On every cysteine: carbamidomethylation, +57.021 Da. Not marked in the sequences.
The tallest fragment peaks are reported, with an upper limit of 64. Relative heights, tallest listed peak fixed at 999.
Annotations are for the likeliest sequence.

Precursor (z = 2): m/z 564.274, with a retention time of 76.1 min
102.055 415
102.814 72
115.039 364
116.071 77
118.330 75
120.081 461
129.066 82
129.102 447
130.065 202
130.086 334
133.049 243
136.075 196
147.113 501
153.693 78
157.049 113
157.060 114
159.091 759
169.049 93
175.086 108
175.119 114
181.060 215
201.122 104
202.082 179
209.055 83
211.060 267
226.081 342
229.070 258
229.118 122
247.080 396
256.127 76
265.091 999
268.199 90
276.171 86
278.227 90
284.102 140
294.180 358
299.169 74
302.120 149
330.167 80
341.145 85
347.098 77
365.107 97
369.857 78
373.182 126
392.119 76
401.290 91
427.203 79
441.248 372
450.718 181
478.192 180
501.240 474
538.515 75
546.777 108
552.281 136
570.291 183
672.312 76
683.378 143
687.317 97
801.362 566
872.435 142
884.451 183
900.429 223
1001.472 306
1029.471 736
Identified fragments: 147.113 y1 | 294.180 y2 | 441.248 y3 | 570.291 y4 | 683.378 y5 | 884.451 y7 | 129.102 y1-18 | 130.086 y1-17 | 276.171 y2-18 | 552.281 y4-18 | 226.081 b2-18 | 102.055 a1 | 120.081 immonium F
Likeliest peptide: ENSNLEFFK (0.99)
Modifications: none
Chemical formula: C51H74N12O17
Protein: Protein TIC 214 (TIC214, P56785)
Precursor neutral mass: 1126.533 Da
Order taken from the database: E1-N2, S3-N4

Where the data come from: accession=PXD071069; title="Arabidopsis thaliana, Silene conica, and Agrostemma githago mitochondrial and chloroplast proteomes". The study asks how loss of mitochondrial tRNA and ribosomal protein genes has reshaped the mitochondrial translation machinery, by comparing proteomes of purified mitochondria, purified chloroplasts and total leaf tissue across flowering plants with different mitochondrial gene content. Two biological replicates were taken per species and sample type. This subset holds the Arabidopsis thaliana purified chloroplast replicates. Sample details: organism: Arabidopsis thaliana; strain: Col-0; material: purified chloroplasts from rosette leaves; time: about 9 weeks after sowing; medium: potting mix, short day (10 h light); extract: PreOmics iST lysis, S-trap tryptic digest. Digestion protease: trypsin. Spectra from Q Exactive HF, fragmentation method HCD.